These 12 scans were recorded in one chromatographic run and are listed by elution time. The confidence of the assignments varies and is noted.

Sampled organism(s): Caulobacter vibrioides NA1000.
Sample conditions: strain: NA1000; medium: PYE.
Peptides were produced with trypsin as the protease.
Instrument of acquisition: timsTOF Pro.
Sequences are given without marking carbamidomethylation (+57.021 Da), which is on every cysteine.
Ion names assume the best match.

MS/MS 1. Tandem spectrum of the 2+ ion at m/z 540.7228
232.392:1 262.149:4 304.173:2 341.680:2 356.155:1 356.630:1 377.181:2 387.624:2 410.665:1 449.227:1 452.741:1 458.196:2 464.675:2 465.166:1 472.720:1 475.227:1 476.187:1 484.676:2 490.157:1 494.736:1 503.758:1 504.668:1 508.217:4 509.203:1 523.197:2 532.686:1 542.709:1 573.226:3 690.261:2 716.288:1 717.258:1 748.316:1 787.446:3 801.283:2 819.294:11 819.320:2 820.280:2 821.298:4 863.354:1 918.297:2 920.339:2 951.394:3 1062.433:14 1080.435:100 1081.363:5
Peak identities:
262.149,y_2 +SR
377.181,y_3 +D
508.217,y_4 +M
951.394,y_8
458.196,b_4
573.226,b_5 +D
819.294,b_7 +MD
801.283,b_7-H2O
1080.435,precursor
Ranking:
#1 ERGDDMDSR | very strong
Chemical formula: C39H65N15O19S; Calculated mass: 1079.4302 Da; Stretches of unproven order: R2-D4, S8-R9

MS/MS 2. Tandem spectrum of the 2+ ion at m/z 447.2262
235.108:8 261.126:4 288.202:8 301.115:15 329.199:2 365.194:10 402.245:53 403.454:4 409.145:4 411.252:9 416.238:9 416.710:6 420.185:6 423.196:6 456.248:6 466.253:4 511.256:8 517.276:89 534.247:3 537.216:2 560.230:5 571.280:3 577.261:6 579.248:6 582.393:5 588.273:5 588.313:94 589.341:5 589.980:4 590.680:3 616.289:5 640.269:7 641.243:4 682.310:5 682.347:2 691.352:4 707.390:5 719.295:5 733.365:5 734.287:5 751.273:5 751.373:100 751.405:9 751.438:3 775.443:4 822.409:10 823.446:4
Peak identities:
288.202,y_2 +LR
402.245,y_3 +N
517.276,y_4 +D
588.313,y_5 +A
751.373,y_6 +Y
822.409,y_7 +A
571.280,y_5-NH3
733.365,y_6-H2O
235.108,internal-AY
301.115,internal-ADN
Ranking:
#1 AAYADNLR | weak
#2 AAYADNIR | weak

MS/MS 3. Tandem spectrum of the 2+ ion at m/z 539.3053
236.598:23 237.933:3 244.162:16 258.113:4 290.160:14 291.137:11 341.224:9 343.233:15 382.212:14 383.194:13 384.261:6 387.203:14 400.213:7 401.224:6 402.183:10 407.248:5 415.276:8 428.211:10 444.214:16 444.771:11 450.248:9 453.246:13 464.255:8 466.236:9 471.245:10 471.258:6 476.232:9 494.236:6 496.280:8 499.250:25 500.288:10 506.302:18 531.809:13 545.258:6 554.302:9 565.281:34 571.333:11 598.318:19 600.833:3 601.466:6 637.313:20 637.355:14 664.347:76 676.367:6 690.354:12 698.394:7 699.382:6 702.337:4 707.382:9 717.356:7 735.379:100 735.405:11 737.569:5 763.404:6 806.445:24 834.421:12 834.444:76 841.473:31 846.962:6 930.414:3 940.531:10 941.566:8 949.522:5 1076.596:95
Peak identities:
244.162,y_2 +PK
343.233,y_3 +V
841.473,y_9
940.531,y_10 +V
494.236,b_5
565.281,b_6 +A
664.347,b_7 +V
735.379,b_8 +A
834.444,b_9 +V
290.160,b_3-H2O
476.232,b_5-H2O
717.356,b_8-H2O
707.382,a_8
806.445,a_9
Ranking:
#1 HVAGEAVAVPK | very strong
Chemical formula: C48H80N14O14; Calculated mass: 1076.5978 Da; Stretches of unproven order: A3-E5, P10-K11

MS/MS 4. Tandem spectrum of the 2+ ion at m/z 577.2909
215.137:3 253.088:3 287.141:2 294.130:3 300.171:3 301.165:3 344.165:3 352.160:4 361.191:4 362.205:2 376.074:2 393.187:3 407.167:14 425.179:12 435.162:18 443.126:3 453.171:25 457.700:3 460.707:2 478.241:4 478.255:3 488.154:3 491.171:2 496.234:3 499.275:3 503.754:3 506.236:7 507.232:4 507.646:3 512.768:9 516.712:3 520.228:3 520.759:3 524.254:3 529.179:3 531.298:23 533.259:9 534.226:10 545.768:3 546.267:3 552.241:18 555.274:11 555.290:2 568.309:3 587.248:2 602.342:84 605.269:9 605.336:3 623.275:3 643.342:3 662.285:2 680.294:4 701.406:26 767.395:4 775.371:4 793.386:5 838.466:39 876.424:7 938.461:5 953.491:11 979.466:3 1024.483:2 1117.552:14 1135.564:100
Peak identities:
531.298,y_4
602.342,y_5 +A
701.406,y_6 +V
838.466,y_7 +H
953.491,y_8 +D
512.768,y_9++ +A
453.171,b_4
552.241,b_5 +V
623.275,b_6 +A
680.294,b_7 +G
793.386,b_8 +I
979.466,b_9 +W
435.162,b_4-H2O
534.226,b_5-H2O
605.269,b_6-H2O
662.285,b_7-H2O
775.371,b_8-H2O
425.179,a_4
300.171,internal-IW
352.160,internal-DHV
Ranking:
#1 EADHVAGIWR | very strong
Chemical formula: C51H76N16O15; Calculated mass: 1152.5676 Da; Stretches of unproven order: none

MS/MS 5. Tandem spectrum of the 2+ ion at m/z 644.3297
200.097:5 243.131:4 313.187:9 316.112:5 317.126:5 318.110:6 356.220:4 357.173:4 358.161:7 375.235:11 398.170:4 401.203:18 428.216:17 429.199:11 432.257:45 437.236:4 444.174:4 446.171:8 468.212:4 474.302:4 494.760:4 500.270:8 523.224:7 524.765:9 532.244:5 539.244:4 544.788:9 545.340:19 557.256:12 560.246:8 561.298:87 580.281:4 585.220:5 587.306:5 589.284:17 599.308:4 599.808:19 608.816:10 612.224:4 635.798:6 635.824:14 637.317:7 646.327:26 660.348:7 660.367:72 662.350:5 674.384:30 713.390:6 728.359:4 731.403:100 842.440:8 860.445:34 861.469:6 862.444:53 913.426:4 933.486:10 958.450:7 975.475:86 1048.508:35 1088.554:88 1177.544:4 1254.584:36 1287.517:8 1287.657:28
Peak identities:
375.235,y_3 +SLR
432.257,y_4 +G
561.298,y_5 +E
660.367,y_6 +V
731.403,y_7 +A
860.445,y_8 +E
975.475,y_9 +D
1088.554,y_10 +I
544.788,y_10++
608.816,y_11++ +Q
313.187,b_3 +AQI
428.216,b_4 +D
557.256,b_5 +E
913.426,b_9
713.390,y_7-H2O
842.440,y_8-H2O
958.450,y_9-NH3
599.808,y_11-H2O++
539.244,b_5-H2O
635.824,precursor-NH3++
1287.657,precursor
316.112,internal-DEA
358.161,internal-IDE
429.199,internal-IDEA
Ranking:
#1 AQIDEAVEGSLR | very strong
Chemical formula: C53H90N16O21; Calculated mass: 1286.6466 Da; Stretches of unproven order: S10-R12
Likely co-fragmented peptide: LENAMGEAVISR, charge 2, m/z 645.33; its peaks: b_2 243.131, y_4 474.302, y_5 545.340, y_6 674.384, y_8 862.444, y_9 933.486

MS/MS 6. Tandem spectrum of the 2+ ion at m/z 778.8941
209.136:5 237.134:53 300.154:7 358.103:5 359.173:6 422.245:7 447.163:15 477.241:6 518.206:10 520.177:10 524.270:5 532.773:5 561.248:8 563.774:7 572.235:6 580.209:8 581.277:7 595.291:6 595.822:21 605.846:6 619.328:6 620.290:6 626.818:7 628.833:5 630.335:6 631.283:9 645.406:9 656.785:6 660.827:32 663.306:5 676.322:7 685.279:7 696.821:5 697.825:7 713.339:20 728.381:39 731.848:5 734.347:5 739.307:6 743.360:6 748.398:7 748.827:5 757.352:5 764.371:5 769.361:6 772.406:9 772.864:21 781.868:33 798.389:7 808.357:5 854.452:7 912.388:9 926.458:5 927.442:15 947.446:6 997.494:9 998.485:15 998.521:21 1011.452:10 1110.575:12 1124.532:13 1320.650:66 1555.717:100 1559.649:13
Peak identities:
581.277,y_5
1011.452,y_9
1124.532,y_10 +L
1320.650,y_12 +PV
660.827,y_12++
237.134,b_2 +HV
645.406,b_6
947.446,y_9-CH4SO
628.833,y_12-CH4SO++
Ranking:
#1 HVPVLVSEDMVGM[Oxidation]K | weak
#2 HVPVLVSEDM[Oxidation]VGMK | very weak

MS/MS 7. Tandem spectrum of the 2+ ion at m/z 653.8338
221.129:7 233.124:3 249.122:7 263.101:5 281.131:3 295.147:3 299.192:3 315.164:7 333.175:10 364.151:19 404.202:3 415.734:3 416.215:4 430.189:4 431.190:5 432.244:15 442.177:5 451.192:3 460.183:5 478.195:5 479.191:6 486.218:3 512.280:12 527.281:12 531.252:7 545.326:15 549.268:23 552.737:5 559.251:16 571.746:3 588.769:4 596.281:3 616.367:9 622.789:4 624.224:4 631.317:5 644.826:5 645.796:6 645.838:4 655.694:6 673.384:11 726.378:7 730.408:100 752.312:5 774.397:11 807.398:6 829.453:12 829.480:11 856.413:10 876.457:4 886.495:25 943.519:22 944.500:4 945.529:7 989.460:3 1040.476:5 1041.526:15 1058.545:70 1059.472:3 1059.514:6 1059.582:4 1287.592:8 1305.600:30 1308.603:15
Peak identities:
730.408,y_6
829.480,y_7 +V
886.495,y_8 +G
478.195,b_5
460.183,b_5-H2O
559.251,b_6-H2O
644.826,precursor-H2O++
Ranking:
#1 SDFAGVQDVLQK | strong
Chemical formula: C57H91N15O20; Calculated mass: 1305.6565 Da; Stretches of unproven order: S1-A4, Q7-K12

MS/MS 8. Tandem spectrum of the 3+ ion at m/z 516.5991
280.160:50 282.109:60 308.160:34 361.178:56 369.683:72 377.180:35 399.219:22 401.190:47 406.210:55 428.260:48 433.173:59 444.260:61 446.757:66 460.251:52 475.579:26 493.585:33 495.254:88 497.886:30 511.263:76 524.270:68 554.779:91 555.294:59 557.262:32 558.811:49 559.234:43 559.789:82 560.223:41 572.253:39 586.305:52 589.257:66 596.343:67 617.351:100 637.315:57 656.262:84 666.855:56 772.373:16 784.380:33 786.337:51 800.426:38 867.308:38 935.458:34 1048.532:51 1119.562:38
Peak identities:
406.210,y_4
524.270,y_9++
559.789,y_10++ +A
666.855,y_12++ +TI
637.315,b_11++
596.343,b_6-H2O
Ranking:
#1 SQTIALYEHVMAGK | strong
Chemical formula: C68H110N18O21S; Calculated mass: 1546.7814 Da; Stretches of unproven order: S1-Q2, T3-I4, L6-V10, A12-K14

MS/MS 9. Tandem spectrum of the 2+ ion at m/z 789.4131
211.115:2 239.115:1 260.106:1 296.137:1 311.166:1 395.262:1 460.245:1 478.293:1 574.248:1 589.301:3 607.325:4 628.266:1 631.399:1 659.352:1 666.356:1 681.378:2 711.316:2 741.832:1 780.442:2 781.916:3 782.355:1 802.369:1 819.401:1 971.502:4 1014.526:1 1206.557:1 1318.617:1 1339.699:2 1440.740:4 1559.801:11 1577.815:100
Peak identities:
971.502,y_9
1339.699,y_13
1440.740,y_14 +T
239.115,b_2 +HT
296.137,b_3 +G
607.325,b_6 +PLT
819.401,b_8 +PD
1318.617,b_13
589.301,b_6-H2O
1577.815,precursor
Ranking:
#1 HTGPLTPDAAEDLLK | strong
Chemical formula: C69H112N18O24; Calculated mass: 1576.8097 Da; Stretches of unproven order: P4-T6, P7-D8, A9-L13, L14-K15

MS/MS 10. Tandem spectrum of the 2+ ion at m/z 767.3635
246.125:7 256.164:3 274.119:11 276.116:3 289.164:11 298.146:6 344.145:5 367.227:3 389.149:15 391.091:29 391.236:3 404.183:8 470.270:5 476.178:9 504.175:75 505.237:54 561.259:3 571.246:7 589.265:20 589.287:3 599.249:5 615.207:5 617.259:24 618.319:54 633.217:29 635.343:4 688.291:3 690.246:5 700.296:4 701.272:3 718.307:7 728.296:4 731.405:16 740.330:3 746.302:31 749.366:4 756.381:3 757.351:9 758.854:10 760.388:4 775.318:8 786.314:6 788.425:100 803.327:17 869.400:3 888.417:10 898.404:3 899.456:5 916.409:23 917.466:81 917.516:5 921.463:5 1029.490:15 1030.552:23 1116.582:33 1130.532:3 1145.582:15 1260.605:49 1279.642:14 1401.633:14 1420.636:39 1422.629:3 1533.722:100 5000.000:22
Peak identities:
289.164,y_2 +NR
505.237,y_4 +TD
618.319,y_5 +I
731.405,y_6 +L
788.425,y_7 +G
917.466,y_8 +E
1030.552,y_9 +I
1145.582,y_10 +D
1260.605,y_11 +D
1420.636,y_12 +C
274.119,b_2 +IC
389.149,b_3 +D
504.175,b_4 +D
617.259,b_5 +I
746.302,b_6 +E
803.327,b_7 +G
916.409,b_8 +L
1029.490,b_9 +I
1130.532,b_10 +T
899.456,y_8-H2O
599.249,b_5-H2O
728.296,b_6-H2O
898.404,b_8-H2O
246.125,a_2
476.178,a_4
589.265,a_5
718.307,a_6
888.417,a_8
758.854,precursor-NH3++
1533.722,precursor
344.145,internal-DDI
391.091,internal-CDD
Ranking:
#1 ICDDIEGLITDNR | very strong
Chemical formula: C62H104N18O25S; Calculated mass: 1532.7141 Da; Stretches of unproven order: N12-R13

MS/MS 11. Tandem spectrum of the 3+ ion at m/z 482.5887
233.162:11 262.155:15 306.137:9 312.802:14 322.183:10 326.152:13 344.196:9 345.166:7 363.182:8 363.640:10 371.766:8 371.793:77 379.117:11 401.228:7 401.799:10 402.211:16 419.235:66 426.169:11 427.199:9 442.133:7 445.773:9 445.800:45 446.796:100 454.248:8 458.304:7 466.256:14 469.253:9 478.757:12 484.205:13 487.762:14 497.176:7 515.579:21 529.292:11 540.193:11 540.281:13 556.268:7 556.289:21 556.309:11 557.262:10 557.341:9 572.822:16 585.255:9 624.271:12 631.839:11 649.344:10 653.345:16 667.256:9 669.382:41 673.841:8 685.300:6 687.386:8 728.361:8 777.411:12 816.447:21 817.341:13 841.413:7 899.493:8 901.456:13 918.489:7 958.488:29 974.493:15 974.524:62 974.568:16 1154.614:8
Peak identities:
322.183,y_2 +FR
419.235,y_3 +P
556.289,y_4 +H
669.382,y_5 +I
816.447,y_6 +F
974.524,y_8 +GT
487.762,y_8++
572.822,y_10++ +GI
673.841,y_12++ +SD
401.228,y_3-H2O
402.211,y_3-NH3
899.493,y_7-H2O
478.757,y_8-H2O++
Ranking:
#1 VSDGIGTFIHPFR | very strong
Chemical formula: C67H100N18O18; Calculated mass: 1444.7463 Da; Stretches of unproven order: S2-D3, G4-I5, G6-T7, F12-R13

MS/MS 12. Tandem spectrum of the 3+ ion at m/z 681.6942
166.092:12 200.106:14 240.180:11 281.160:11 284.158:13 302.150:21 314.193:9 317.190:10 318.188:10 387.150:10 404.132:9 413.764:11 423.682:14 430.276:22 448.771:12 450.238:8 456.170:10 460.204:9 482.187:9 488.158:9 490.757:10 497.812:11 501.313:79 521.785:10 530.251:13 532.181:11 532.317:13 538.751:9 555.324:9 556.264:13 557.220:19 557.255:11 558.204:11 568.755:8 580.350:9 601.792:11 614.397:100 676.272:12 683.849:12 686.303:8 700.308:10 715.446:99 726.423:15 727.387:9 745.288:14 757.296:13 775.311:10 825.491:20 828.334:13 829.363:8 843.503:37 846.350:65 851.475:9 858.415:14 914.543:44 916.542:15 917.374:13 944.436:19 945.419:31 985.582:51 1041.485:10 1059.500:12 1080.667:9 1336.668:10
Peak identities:
317.190,y_3 +AAR
430.276,y_4 +L
501.313,y_5 +A
614.397,y_6 +L
715.446,y_7 +T
843.503,y_8 +Q
914.543,y_9 +A
985.582,y_10 +A
775.311,b_8
846.350,b_9 +A
945.419,b_10 +V
825.491,y_8-H2O
448.771,y_9-H2O++
1080.667,y_11-H2O
726.423,y_15-NH3++
557.220,b_6-H2O
757.296,b_8-H2O
828.334,b_9-H2O
Ranking:
#1 TASDEAEAAVLAAQTLALAAR | very strong
Chemical formula: C86H147N25O32; Calculated mass: 2042.0644 Da; Stretches of unproven order: T1-A8, A19-R21